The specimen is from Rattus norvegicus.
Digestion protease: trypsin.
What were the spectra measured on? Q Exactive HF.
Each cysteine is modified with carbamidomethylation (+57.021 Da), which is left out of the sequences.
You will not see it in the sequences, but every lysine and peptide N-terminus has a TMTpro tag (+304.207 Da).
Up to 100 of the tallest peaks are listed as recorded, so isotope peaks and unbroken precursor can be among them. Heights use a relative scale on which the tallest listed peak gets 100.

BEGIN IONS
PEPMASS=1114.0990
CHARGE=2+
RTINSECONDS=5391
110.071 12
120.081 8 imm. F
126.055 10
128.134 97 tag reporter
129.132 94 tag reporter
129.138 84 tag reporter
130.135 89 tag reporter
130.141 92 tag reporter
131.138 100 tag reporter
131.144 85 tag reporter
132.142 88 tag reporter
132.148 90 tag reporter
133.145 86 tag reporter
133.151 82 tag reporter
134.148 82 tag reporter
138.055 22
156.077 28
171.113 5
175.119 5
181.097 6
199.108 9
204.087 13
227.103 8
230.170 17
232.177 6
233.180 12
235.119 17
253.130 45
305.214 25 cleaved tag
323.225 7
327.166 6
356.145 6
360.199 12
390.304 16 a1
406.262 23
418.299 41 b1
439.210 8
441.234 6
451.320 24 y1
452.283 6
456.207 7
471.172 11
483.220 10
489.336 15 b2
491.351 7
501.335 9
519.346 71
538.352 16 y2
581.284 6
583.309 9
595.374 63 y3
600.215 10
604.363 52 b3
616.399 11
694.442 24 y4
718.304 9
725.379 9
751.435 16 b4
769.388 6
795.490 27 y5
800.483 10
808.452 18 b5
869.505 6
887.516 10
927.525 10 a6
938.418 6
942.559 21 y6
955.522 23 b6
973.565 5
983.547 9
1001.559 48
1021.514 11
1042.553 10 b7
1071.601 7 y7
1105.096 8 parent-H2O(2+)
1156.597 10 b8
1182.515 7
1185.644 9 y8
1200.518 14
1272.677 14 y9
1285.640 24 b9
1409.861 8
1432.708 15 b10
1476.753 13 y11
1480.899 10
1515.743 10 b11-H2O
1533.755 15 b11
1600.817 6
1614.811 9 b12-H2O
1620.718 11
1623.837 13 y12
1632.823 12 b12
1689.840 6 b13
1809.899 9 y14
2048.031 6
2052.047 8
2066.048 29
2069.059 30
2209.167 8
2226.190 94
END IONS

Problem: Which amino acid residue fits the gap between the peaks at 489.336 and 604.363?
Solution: Gap of 115.027 observed, consistent with residue mass 115.027 for aspartate (D).

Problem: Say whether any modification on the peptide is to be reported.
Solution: No, nothing to report.

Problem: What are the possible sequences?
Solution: IADFGFSNEFTVGSK (prob. 99%)

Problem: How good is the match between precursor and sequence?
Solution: The theoretical m/z is 1114.0982, which gives an error of +0.7 ppm.